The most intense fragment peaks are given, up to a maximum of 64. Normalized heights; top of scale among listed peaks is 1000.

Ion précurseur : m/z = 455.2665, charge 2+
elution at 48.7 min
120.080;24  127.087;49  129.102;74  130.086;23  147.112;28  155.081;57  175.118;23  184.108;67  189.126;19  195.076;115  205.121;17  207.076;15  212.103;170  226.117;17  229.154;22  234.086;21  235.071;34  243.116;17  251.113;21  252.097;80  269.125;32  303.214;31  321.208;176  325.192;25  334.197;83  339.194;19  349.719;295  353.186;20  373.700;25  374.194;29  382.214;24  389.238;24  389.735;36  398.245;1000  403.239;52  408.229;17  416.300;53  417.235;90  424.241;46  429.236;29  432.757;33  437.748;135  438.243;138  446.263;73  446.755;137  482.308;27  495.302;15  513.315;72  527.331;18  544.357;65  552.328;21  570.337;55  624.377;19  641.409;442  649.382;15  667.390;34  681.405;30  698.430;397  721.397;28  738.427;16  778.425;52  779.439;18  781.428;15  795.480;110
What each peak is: 147.112 is y1 | 303.214 is y2 | 416.300 is y3 | 544.357 is y4 | 641.409 is y5 | 321.208 is y5^2 | 698.430 is y6 | 349.719 is y6^2 | 795.480 is y7 | 398.245 is y7^2 | 212.103 is b2 | 269.125 is b3 | 382.214 is b7^2 | 129.102 is y1-18 | 130.086 is y1-17 | 527.331 is y4-17 | 624.377 is y5-17 | 681.405 is y6-17 | 389.735 is y7-17^2 | 195.076 is b2-17 | 251.113 is b3-18 | 252.097 is b3-17 | 373.700 is b7-17^2 | 184.108 is a2 | 446.263 is p-18^2 | 446.755 is p-17^2 | 127.087 is internal-PG-28 | 155.081 is internal-PG | 226.117 is internal-PQ | 495.302 is internal-PQLR | 649.382 is internal-PGPQLR
Match: NPGPQLRK
Match confidence: 99%
Modified residues: none
Chemical formula: C39H68N14O11
Calculated mass: 908.5192 Da
Intensity explained: 74%
Backbone bonds with an ion: 7 of 7
Neutral mass: 908.518 Da

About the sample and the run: Sample conditions: run type: standard. The data were collected using HCD fragmentation. The peptides are synthetic standards.